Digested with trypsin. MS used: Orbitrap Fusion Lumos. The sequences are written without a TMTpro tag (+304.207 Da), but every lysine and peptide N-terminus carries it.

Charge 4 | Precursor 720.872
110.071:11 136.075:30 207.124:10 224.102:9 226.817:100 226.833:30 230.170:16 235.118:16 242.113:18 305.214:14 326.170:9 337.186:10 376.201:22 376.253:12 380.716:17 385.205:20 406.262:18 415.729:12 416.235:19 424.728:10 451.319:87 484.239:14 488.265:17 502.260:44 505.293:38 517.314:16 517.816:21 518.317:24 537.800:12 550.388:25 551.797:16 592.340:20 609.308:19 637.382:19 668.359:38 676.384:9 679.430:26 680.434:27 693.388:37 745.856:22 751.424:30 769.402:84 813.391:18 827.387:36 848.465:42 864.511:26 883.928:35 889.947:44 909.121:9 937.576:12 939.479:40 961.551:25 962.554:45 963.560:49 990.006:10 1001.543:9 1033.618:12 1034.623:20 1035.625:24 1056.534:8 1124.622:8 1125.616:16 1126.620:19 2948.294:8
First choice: no confident match
Precursor neutral mass: 2879.459 Da